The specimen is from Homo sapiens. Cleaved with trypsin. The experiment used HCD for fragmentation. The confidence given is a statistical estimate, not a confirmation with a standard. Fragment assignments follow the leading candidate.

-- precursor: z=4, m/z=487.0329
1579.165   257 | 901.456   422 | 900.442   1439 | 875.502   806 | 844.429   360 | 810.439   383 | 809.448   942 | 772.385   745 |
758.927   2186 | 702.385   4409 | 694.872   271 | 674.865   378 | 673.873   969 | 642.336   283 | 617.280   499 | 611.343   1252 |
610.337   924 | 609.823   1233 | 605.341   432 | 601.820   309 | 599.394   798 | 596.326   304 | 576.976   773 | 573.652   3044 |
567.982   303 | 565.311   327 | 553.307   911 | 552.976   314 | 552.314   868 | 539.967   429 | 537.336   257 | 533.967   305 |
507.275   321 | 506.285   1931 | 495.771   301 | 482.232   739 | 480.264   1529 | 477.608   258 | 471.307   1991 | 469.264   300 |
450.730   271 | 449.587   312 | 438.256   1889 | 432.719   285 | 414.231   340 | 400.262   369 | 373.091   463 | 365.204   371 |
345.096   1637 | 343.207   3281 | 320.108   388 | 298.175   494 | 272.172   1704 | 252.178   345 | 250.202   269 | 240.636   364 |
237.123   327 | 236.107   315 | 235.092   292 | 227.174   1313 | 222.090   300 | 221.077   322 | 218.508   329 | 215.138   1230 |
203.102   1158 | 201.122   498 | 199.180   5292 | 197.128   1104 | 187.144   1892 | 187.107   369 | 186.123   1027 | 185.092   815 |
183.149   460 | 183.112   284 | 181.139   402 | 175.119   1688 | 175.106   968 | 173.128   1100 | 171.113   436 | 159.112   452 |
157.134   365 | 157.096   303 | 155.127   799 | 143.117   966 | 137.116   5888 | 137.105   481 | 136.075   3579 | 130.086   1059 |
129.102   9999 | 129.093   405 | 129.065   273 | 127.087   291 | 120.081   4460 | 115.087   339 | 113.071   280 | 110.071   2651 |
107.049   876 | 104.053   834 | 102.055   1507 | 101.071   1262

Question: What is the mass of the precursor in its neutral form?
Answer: (m/z − 1.00728) × 4 = 1944.102 Da.

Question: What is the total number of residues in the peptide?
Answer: 17 residues in total.

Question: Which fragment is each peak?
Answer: 175.119 [y1] | 272.172 [y2] | 400.262 [y3] | 471.307 [y4] | 599.394 [y5] | 875.502 [y7] | 438.256 [y7++] | 495.771 [y8++] | 552.314 [y9++] | 609.823 [y10++] | 449.587 [y11+++] | 702.385 [y12++] | 758.927 [y13++] | 506.285 [y13+++] | 809.448 [y14++] | 539.967 [y14+++] | 573.652 [y15+++] | 611.343 [y16+++] | 227.174 [b2] | 673.873 [b12++] | 199.180 [a2] | 414.231 [int. IGKD] | 102.055 [imm(E)] | 120.081 [imm(F)]

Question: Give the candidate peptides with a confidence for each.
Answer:
- LLTTIGKDLDFEKAKPR 0.99

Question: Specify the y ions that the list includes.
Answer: y1, y2, y3, y4, y5, y7, y8, y9, y10, y11, y12, y13, y14, y15 and y16.